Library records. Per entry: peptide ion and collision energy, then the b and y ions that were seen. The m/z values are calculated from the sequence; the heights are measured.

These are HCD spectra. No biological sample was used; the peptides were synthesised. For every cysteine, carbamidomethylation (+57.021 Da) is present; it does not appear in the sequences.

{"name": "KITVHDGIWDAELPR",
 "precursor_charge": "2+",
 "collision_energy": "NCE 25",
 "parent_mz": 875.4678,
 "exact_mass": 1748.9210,
 "mz_values": [175.119, 272.172, 343.234, 385.256, 442.302, 579.361, 585.336, 654.820, 694.388, 704.354, 754.878, 811.420, 864.494, 886.442, 1056.547, 1165.600, 1171.574, 1308.633, 1365.680, 1407.702, 1508.749],
 "intensity_values": [255, 186, 126, 213, 358, 303, 458, 462, 581, 165, 921, 224, 260, 408, 893, 411, 644, 999, 139, 288, 135],
 "assignment": ["y1", "y2", "b3", "y3", "b4", "b5", "y5", "y11++", "b6", "y12++", "y13++", "y14++", "b8", "y7", "y9", "b10", "y10", "y11", "b12", "y12", "y13"]}

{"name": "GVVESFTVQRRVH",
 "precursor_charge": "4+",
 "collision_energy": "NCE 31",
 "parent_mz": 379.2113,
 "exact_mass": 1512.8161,
 "mz_values": [156.077, 157.097, 255.145, 256.166, 265.496, 348.202, 348.207, 377.212, 385.208, 397.741, 411.246, 448.265, 521.799, 552.296, 565.315, 629.836, 630.346, 679.370],
 "intensity_values": [417, 127, 26, 23, 6, 60, 60, 9, 9, 135, 23, 426, 202, 90, 999, 712, 403, 15],
 "assignment": ["y1", "b2", "y2", "b3", "y6+++", "y8+++", "y5++", "y9+++", "b4", "y6++", "y3", "y7++", "y8++", "b10++", "y9++", "y10++", "b11++", "y11++"]}

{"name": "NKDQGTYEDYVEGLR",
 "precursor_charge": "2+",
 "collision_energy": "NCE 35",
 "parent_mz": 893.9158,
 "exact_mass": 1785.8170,
 "mz_values": [175.119, 243.145, 288.203, 345.224, 358.172, 474.267, 486.231, 526.220, 573.336, 644.300, 736.399, 836.894, 851.426, 980.468, 1051.433, 1143.532, 1244.579, 1301.601, 1429.659, 1544.686],
 "intensity_values": [420, 310, 41, 629, 366, 229, 51, 13, 169, 13, 999, 75, 367, 352, 26, 420, 243, 640, 356, 519],
 "assignment": ["y1", "b2", "y2", "y3", "b3", "y4", "b4", "b9++", "y5", "b6", "y6", "y14++", "y7", "y8", "b9", "y9", "y10", "y11", "y12", "y13"]}